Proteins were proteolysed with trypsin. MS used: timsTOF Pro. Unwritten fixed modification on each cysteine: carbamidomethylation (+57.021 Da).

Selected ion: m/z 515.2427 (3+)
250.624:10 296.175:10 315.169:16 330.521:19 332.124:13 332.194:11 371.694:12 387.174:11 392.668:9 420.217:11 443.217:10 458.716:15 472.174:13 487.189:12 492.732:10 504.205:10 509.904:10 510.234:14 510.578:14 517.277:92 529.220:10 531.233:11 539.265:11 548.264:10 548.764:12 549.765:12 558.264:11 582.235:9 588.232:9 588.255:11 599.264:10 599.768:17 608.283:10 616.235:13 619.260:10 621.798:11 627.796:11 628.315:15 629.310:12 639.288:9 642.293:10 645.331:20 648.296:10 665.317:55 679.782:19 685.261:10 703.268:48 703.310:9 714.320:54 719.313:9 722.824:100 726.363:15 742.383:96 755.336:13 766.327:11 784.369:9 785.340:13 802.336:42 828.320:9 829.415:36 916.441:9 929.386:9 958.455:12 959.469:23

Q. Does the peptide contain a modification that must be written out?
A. No modifications to list.

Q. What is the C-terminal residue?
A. K = lysine.

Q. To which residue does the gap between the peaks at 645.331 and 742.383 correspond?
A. The gap equals 97.052 and corresponds to proline (P), which has a residue mass of 97.053.

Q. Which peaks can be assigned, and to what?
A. y3+ +QGK (332.194); y5+ +GQ (517.277); y6+ +Q (645.331); y7+ +P (742.383); y7++ (371.694); y8+ +S (829.415); y9+ +E (958.455); y10++ +H (548.264); y11++ +F (621.798); y12++ +S (665.317); y13++ +D (722.824); b7+ (802.336); y3-NH3+ (315.169); y4-NH3+ (443.217); y5-NH3++ (250.624); y6-NH3+ (628.315); y10-H2O++ (539.265); y13-NH3++ (714.320); b7-H2O++ (392.668); y10++ M+1 (548.764)

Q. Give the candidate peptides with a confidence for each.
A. VDSFHESPQGQQGK
Assignment confidence: very strong

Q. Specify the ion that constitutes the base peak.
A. The ion y13++ gives the peak at m/z 722.824; it corresponds to the last 13 residues (DSFHESPQGQQGK), charge 2+.

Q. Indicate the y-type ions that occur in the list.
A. y3, y5, y6, y7, y8, y9, y10, y11, y12 and y13.

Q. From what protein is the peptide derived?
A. U4/U6 small nuclear ribonucleoprotein Prp31 (OKA104_LOCUS30970, A0A814K4L9, Adineta steineri), residues 305 to 318; number of other genes with the same peptide: 12.

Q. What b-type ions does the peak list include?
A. b7.